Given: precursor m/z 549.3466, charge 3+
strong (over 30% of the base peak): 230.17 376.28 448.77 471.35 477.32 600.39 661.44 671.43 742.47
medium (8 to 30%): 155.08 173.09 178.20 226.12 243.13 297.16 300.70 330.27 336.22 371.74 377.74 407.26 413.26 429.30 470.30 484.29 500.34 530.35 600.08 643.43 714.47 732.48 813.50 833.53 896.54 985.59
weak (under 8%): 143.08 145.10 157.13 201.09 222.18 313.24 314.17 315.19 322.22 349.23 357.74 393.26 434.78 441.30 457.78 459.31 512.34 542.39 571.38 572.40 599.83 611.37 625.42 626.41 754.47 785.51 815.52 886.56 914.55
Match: K[TMT6plex]LEAAATALATK[TMT6plex]
Confidence: 0.95
Modified residues: a TMT 6/10/11-plex tag on K1 and a TMT 6/10/11-plex tag on K12; Formula: C68[13C]8H134N16[15N]2O21; Mass error: -0.0 ppm; Measured neutral mass: 1645.018 Da; Residues the ladder does not order: K1-L2, L9-A10
Fragment matches:
y2: 477.32
y4: 661.44
b3: 600.39
b4: 671.43
y1: 376.28
intact tag: 230.17
b5: 742.47
b2: 471.35
b7-18^2+: 448.77
b4^2+: 336.22
y5: 732.48
b5^2+: 371.74
y3-18: 530.35
y4-18: 643.43
b6: 813.50
y5-18: 714.47
y6: 833.53
a1: 330.27
b3^2+: 300.70
int AT: 173.09
b8-18^2+: 484.29
b6^2+: 407.26
int LE: 243.13
b8: 985.59
int AT-18: 155.08
b7-18: 896.54
int EA: 201.09
y5-18^2+: 357.74
b7^2+: 457.78
b7: 914.55
int AA: 143.08
y2-18: 459.31
a6: 785.51
y6-18: 815.52
int LEA: 314.17
y7-18: 886.56
int AT-28: 145.10
a3: 572.40
y4-18^2+: 322.22

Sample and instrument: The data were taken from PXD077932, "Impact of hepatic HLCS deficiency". The biological source of the sample is Mus musculus. Conditions of this sample: run type: fraction series; material: liver; genotype: Hlcs floxed; time: 24 h fasted; tmt mix: eGFP-injected control and iCre-injected Hlcs liver knockout; fraction: 9. Proteins were digested with trypsin. Setup: Orbitrap Fusion Lumos, HCD.